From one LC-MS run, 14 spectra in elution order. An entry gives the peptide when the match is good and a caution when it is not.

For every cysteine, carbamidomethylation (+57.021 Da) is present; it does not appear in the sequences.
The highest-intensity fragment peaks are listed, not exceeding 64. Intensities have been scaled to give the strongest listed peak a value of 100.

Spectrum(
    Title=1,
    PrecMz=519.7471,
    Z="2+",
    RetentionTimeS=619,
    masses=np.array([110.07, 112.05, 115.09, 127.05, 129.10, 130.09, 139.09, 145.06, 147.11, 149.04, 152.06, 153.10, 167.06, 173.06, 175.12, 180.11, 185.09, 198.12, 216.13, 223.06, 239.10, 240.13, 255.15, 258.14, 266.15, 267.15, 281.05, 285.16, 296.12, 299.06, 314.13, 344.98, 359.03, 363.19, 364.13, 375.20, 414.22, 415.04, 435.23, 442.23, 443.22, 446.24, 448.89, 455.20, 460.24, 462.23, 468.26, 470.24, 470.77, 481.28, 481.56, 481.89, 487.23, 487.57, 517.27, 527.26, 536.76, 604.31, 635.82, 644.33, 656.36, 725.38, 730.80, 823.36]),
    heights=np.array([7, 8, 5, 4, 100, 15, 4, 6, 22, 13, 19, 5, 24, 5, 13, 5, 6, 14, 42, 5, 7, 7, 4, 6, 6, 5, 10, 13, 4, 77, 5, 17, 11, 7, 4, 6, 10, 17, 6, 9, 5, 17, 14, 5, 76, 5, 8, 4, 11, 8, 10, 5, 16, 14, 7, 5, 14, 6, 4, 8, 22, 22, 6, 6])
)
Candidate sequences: {"SKS(ph)PVPSEK": 0.90}
Interpreted peaks: y1-H2O 129.10, y1-NH3 130.09, y1 147.11, b2-H2O 198.12, b2 216.13, y2-H2O 258.14, b3-H3PO4 285.16, int(PSE-H2O) 296.12, int(PSE) 314.13, y3 363.19, int(S(ph)PV) 364.13, y4-H2O 442.23, y4 460.24, b5-H3PO4 481.28, y6 656.36, y7-H3PO4 725.38, y7 823.36

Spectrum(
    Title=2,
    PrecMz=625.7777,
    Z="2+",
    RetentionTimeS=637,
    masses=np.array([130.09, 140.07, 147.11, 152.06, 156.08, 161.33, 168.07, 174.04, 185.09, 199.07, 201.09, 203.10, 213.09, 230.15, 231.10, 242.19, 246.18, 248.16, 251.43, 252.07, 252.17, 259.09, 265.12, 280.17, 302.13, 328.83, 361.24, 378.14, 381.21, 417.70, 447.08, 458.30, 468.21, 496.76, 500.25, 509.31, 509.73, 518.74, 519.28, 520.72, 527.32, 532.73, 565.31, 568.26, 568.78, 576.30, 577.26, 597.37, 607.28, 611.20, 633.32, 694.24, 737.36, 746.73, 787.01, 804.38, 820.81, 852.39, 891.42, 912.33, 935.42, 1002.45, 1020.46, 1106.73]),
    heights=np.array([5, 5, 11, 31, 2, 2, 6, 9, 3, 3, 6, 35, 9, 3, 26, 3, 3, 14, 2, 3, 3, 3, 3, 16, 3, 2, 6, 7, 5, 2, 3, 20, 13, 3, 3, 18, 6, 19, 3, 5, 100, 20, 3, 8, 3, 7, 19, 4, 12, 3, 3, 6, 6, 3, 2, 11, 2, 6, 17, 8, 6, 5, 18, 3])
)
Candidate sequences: {"TEESGNNSDAVK": 0.95}
Interpreted peaks: y1-NH3 130.09, y1 147.11, a2 203.10, b2-H2O 213.09, b2 231.10, y2 246.18, y5 519.28, y6 633.32, y8 804.38, y9 891.42, y10-H2O 1002.45, y10 1020.46

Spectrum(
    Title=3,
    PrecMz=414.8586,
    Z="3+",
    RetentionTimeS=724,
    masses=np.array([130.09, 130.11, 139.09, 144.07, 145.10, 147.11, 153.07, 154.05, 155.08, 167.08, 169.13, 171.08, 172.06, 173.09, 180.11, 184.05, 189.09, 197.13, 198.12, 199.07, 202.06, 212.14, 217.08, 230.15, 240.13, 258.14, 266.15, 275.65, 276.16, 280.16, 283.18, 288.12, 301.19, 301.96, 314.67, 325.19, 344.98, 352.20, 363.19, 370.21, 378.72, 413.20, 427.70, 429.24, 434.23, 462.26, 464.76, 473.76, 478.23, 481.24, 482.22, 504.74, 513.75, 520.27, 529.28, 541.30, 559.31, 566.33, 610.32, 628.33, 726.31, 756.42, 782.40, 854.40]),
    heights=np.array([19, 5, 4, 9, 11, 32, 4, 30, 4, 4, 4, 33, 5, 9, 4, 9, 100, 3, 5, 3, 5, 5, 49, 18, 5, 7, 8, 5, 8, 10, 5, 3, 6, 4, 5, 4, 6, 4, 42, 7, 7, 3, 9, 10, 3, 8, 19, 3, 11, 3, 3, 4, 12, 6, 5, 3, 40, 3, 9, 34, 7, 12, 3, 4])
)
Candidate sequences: {"SEATKS(ph)PVSEK": 0.99}
Interpreted peaks: y1-NH3 130.09, y1 147.11, int(PV-CO) 169.13, y3-H2O^2 173.09, a2 189.09, int(PV) 197.13, b2-H2O 199.07, int(TK-H2O) 212.14, b2 217.08, int(TK) 230.15, y2-H2O 258.14, y2 276.16, y5^2 280.16, int(ATK-H2O) 283.18, b3 288.12, int(ATK) 301.19, y6-H3PO4^2 314.67, y3 363.19, y7-H3PO4^2 378.72, int(PVSE) 413.20, y7^2 427.70, y8-H3PO4^2 429.24, y4 462.26, y9-H3PO4^2 464.76, y8^2 478.23, y9-H2O^2 504.74, y9^2 513.75, y10-H3PO4^2 529.28, y5-H2O 541.30, y5 559.31, y6-H3PO4 628.33, y6 726.31, y7-H3PO4 756.42, b8-H3PO4 782.40, y7 854.40

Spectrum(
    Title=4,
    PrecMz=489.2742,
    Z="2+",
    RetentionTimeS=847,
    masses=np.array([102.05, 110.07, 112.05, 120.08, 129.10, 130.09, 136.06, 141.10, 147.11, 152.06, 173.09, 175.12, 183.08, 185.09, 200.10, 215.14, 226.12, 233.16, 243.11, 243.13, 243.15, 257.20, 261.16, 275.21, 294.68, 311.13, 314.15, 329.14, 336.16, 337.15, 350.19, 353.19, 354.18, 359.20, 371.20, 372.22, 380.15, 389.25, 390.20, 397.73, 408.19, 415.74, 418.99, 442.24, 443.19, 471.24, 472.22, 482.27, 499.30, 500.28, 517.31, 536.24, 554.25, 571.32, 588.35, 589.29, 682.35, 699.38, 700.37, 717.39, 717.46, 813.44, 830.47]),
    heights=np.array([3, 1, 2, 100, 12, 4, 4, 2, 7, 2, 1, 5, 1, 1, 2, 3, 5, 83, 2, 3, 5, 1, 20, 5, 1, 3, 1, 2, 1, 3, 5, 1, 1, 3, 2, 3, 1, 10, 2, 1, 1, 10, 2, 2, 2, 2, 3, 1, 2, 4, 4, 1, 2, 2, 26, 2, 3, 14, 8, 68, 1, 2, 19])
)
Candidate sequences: {"FLEAQNKK": 0.95}
Interpreted peaks: imm E 102.05, imm F 120.08, y1-H2O 129.10, y1-NH3 130.09, y1 147.11, int(AQ) 200.10, a2 233.16, int(QN) 243.11, b2-H2O 243.15, y2-H2O 257.20, b2 261.16, y2 275.21, y5^2 294.68, int(EAQ-H2O) 311.13, int(AQN) 314.15, int(EAQ) 329.14, y6-H2O^2 350.19, y6^2 359.20, int(QNK) 371.20, y3-NH3 372.22, y3 389.25, b3 390.20, y7^2 415.74, int(EAQN) 443.19, y4-H2O 499.30, y4-NH3 500.28, y4 517.31, y5-NH3 571.32, y5 588.35, b5 589.29, y6-H2O 699.38, y6-NH3 700.37, y6 717.39, y7-NH3 813.44, y7 830.47

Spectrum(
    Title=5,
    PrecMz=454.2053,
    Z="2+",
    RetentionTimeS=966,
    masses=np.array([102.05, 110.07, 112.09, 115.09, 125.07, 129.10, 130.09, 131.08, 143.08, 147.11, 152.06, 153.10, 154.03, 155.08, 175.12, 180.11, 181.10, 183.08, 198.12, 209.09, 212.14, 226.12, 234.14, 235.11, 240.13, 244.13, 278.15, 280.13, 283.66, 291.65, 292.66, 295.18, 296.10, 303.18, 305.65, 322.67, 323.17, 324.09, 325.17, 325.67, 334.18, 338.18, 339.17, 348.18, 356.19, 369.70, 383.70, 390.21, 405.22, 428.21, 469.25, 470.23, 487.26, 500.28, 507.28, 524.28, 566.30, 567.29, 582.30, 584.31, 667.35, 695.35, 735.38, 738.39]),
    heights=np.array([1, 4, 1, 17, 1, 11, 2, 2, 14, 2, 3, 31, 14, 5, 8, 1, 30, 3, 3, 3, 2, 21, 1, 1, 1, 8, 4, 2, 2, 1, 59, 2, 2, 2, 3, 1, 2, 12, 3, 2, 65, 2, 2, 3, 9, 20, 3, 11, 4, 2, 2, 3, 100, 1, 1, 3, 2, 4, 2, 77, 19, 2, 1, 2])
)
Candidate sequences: {"AAT(ph)PPSQR": 0.99}
Interpreted peaks: imm R-NH3 112.09, a2 115.09, b2-H2O 125.07, b2 143.08, y1 175.12, b3-H3PO4 226.12, y4^2 244.13, y5-H2O^2 283.66, y5^2 292.66, a3 296.10, y2 303.18, b4-H3PO4 323.17, b3 324.09, y6-H3PO4^2 334.18, y7-H3PO4^2 369.70, y3 390.21, precursor-H3PO4^2 405.22, y4-H2O 469.25, y4-NH3 470.23, y4 487.26, y5-H2O 566.30, y5-NH3 567.29, y5 584.31, y6-H3PO4 667.35, y7-H3PO4 738.39

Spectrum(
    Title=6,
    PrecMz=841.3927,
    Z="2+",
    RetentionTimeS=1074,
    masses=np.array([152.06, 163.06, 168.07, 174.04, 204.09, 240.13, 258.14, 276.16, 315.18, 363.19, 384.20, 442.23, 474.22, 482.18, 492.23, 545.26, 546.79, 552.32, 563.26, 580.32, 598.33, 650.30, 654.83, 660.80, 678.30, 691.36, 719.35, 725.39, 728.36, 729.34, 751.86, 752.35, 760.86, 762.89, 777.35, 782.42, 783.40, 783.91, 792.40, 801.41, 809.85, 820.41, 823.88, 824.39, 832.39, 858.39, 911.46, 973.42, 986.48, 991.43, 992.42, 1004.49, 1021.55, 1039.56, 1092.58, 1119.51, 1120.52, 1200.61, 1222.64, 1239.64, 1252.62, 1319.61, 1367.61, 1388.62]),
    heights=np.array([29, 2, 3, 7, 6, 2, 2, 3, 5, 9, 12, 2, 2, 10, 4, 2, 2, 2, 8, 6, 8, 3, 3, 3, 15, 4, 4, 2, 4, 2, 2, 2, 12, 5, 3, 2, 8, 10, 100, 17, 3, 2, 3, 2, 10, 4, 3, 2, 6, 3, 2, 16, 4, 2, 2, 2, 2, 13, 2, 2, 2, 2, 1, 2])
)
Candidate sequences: {"SARS(ph)PVPSEKAESEK": 0.99}
Interpreted peaks: y2-H2O 258.14, y2 276.16, b3 315.18, y3 363.19, b4-H3PO4 384.20, int(PSEK) 442.23, y4-H2O 474.22, b4 482.18, y4 492.23, y5-H2O 545.26, b11-H3PO4^2 546.79, y5 563.26, b6-H3PO4 580.32, a6 650.30, b13-H3PO4^2 654.83, b6 678.30, y6 691.36, b14-H3PO4^2 719.35, precursor-H3PO4^2 792.40, y7 820.41, precursor-H2O^2 832.39, b9-H2O 973.42, y9-H2O 986.48, b9 991.43, y9 1004.49, b10-H3PO4 1021.55, b11-H3PO4 1092.58, b10 1119.51, b10 iso1 1120.52, y11 1200.61, b12 1319.61, y12 1367.61, b13-H2O 1388.62

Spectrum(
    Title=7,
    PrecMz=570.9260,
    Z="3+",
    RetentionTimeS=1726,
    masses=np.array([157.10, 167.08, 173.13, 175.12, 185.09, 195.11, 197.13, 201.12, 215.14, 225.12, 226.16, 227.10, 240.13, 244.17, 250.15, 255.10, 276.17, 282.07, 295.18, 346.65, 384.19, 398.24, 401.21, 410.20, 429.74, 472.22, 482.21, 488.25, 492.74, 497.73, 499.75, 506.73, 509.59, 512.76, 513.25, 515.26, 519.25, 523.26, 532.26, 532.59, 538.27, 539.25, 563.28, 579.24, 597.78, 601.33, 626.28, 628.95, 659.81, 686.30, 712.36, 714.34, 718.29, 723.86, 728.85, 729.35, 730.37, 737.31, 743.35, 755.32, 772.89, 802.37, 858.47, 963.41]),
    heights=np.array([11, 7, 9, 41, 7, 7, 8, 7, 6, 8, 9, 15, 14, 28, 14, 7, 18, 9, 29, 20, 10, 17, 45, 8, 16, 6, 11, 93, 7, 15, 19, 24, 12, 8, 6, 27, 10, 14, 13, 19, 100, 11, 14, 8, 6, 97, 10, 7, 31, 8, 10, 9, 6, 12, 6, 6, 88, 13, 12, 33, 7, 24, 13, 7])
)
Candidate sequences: {"S(ph)PKDESEKELSPER": 0.99}
Interpreted peaks: int(SP-CO) 157.10, b2-H3PO4 167.08, int(LS-CO) 173.13, y1 175.12, int(SP) 185.09, int(LS) 201.12, int(PK) 226.16, int(PE) 227.10, b3-H3PO4 295.18, y3-NH3 384.19, y3 401.21, b4-H3PO4 410.20, y7^2 429.74, y4 488.25, b9-H3PO4^2 506.73, y13^3 515.26, precursor-H3PO4^3 538.27, b5-H3PO4 539.25, b10-H3PO4^2 563.28, y5 601.33, b6-H3PO4 626.28, y11^2 659.81, int(PKDESE) 686.30, y6-H2O 712.36, y12^2 723.86, y6 730.37, b7-H3PO4 755.32, y7 858.47

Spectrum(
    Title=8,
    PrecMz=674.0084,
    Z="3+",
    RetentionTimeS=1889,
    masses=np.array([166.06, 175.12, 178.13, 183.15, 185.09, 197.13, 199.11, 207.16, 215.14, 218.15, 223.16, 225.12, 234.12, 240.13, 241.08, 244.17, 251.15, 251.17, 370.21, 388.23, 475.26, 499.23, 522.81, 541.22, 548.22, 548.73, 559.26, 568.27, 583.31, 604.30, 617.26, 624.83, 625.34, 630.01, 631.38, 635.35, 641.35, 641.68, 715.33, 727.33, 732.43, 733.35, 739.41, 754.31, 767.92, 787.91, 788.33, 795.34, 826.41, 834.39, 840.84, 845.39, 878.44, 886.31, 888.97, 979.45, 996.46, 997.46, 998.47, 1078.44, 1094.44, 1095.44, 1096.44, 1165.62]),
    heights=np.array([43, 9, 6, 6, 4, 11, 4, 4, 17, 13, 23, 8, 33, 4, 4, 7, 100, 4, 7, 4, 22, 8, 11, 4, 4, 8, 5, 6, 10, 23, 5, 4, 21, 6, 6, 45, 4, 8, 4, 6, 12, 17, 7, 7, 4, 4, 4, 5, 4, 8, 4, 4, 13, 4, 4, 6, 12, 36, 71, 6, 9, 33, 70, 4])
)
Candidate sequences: {"KGPSPSAPSS(ph)PSKTTAAGIAK": 0.55, "KGPSPSAPS(ph)SPSKTTAAGIAK": 0.30}
The fragments leave the site open.
Interpreted peaks (first sequence): y2 218.15, b4 370.21, y11^2 522.81, b7 625.34, y7 631.38, precursor-H3PO4^3 641.35, precursor-H3PO4^3 iso1 641.68, y8 732.43, b18^2 845.39, b10-H3PO4 878.44

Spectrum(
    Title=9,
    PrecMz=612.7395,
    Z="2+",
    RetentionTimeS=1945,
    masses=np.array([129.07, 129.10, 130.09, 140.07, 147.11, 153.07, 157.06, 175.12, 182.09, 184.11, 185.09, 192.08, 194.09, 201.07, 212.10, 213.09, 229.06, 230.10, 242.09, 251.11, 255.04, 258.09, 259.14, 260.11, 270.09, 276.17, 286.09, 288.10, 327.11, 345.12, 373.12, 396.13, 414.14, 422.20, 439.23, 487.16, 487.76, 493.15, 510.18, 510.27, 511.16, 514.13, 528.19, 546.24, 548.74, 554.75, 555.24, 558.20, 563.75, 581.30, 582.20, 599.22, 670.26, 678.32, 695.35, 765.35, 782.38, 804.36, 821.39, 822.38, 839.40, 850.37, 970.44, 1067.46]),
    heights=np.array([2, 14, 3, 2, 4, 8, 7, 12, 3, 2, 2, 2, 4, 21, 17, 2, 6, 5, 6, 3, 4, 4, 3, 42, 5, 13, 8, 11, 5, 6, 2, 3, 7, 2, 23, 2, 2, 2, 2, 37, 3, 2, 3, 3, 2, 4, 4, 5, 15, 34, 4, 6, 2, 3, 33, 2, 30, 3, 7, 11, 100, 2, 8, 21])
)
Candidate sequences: {"SS(ph)MGSNAAYTR": 0.80, "S(ph)SMGSNAAYTR": 0.20}
The fragments leave the site open.
Interpreted peaks (first sequence): b2-H3PO4 157.06, y1 175.12, b2 255.04, y2-NH3 259.14, y2 276.17, b3-H3PO4 288.10, b4-H3PO4 345.12, y3-NH3 422.20, y3 439.23, y4 510.27, precursor-H3PO4^2 563.75, y5 581.30, y6-NH3 678.32, y6 695.35, y7-NH3 765.35, y7 782.38, y8-H2O 821.39, y8-NH3 822.38, y8 839.40, y9 970.44

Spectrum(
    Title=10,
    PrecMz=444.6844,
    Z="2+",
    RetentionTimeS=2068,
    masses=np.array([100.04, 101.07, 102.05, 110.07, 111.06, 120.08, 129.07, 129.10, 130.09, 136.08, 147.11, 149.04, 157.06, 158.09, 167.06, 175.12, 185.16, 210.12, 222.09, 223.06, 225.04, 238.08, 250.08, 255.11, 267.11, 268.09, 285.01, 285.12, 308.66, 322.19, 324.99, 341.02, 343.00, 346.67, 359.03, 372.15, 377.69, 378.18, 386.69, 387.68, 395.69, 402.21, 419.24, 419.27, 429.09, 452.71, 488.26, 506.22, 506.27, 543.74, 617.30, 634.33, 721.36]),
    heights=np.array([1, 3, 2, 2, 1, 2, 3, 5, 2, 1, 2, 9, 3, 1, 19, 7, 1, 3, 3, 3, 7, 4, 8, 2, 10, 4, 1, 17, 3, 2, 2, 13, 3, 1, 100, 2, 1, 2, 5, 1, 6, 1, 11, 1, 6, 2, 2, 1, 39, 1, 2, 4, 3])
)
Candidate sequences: {"S(ph)SQSPFR": 0.90, "SS(ph)QSPFR": 0.10}
The fragments leave the site open.
Interpreted peaks (first sequence): imm Q 101.07, imm F 120.08, b2-H3PO4 157.06, y1-NH3 158.09, y1 175.12, b3-H3PO4 285.12, y5-H2O^2 308.66, y2 322.19, b4-H3PO4 372.15, precursor-H3PO4^2 395.69, y3-NH3 402.21, y3 419.24, y4-H2O 488.26, y4 506.27, y5-NH3 617.30, y5 634.33, y6 721.36

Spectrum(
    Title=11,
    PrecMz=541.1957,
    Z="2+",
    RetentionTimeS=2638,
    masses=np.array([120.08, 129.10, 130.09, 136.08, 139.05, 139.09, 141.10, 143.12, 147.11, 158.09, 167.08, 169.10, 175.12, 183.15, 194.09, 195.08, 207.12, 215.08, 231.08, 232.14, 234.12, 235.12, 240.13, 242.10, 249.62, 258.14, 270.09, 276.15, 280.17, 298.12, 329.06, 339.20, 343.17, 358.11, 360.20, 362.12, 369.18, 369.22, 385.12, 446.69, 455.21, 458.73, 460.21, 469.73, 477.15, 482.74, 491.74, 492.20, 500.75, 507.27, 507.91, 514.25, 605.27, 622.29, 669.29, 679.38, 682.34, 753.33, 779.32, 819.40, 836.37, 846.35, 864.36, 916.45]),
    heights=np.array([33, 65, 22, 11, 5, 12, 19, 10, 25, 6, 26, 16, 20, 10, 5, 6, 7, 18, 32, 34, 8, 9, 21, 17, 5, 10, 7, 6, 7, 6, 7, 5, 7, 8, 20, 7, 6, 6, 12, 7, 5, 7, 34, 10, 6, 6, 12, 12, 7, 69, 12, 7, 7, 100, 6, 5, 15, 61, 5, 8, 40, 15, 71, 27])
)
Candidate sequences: {"M(ox)T(ph)MDFQGR": 0.99}
Interpreted peaks: imm F 120.08, y1-NH3 158.09, y1 175.12, b2-H3PO4 231.08, y2 232.14, b2 329.06, y3-NH3 343.17, y3 360.20, b3-H3PO4 362.12, b4-H3PO4 477.15, precursor-H3PO4^2 492.20, y4 507.27, y5-NH3 605.27, y5 622.29, y6 753.33, y7-H3PO4 836.37

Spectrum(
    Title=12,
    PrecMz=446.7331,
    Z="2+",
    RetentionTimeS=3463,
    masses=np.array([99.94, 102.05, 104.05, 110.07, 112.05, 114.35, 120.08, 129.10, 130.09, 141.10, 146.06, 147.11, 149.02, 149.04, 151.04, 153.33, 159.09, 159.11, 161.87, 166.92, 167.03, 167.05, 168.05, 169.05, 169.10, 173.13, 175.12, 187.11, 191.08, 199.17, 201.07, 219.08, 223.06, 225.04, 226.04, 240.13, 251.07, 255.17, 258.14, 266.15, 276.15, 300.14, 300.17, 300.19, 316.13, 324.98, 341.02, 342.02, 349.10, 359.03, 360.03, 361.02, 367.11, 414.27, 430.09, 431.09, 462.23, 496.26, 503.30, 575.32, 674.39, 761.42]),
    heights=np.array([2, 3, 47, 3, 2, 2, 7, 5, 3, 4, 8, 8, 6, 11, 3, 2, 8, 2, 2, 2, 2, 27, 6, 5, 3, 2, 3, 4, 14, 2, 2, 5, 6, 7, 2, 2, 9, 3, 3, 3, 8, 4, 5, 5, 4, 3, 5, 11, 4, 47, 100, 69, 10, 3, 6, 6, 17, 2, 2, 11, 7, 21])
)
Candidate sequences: {"MSVIWEK": 0.98}
Interpreted peaks: imm E 102.05, imm M 104.05, y1-H2O 129.10, y1-NH3 130.09, y1 147.11, imm W 159.09, a2 191.08, b2-H2O 201.07, b2 219.08, y2-H2O 258.14, y2 276.15, b3-H2O 300.14, int(SVI) 300.19, y3 462.23, y4 575.32, y5 674.39, y6 761.42

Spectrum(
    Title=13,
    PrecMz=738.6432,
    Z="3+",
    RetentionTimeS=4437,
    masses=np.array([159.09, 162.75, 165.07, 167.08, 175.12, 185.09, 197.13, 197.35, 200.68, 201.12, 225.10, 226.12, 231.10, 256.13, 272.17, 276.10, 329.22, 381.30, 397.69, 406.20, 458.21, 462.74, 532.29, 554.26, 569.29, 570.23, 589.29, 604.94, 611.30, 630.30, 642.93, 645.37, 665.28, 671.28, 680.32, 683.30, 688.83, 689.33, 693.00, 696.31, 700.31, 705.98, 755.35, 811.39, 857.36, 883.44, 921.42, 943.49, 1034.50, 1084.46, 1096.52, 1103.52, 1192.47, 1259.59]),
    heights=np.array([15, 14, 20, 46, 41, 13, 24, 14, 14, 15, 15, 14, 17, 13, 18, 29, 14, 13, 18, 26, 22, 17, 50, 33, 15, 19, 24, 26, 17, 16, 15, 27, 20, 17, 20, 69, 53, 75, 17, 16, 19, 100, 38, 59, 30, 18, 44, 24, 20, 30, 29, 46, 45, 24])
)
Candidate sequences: none found

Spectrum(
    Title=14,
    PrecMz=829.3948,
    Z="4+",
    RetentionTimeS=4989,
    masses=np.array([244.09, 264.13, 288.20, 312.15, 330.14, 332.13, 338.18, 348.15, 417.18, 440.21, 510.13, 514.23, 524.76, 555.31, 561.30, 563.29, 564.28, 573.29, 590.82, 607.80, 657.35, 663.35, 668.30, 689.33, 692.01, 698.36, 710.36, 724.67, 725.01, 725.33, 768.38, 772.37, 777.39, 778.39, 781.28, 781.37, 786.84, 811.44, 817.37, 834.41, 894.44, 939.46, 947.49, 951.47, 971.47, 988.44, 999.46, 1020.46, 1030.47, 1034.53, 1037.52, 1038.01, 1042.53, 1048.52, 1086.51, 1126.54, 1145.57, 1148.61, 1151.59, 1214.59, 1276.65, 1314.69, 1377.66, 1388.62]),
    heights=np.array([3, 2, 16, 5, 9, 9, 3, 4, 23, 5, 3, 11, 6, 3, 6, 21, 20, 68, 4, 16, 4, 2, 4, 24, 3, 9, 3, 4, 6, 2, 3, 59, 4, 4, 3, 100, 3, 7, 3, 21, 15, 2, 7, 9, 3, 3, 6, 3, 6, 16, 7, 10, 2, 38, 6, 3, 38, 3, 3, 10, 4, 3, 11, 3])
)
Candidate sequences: {"TVEDISAEQGIPVDQVNS(ph)GDAGAAVIHGTDLR": 0.90}
Interpreted peaks: int(GDA) 244.09, y2 288.20, b3-H2O 312.15, int(PVDQ) 440.21, y11^2 555.31, y5 561.30, y12^2 590.82, y6 698.36, y21^3 724.67, y21^3 iso1 725.01, y16-H3PO4^2 768.38, y23^3 781.37, y7 811.44, y16^2 817.37, y19-H3PO4^2 939.46, y19^2 988.44, b10 1030.47, y21-H3PO4^2 1037.52, y21-H3PO4^2 iso1 1038.01, y21^2 1086.51, b11-NH3 1126.54

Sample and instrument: Organisms in this study: Homo sapiens and Doryteuthis pealeii. Proteins were digested with trypsin. These are HCD spectra acquired on Orbitrap Exploris 480.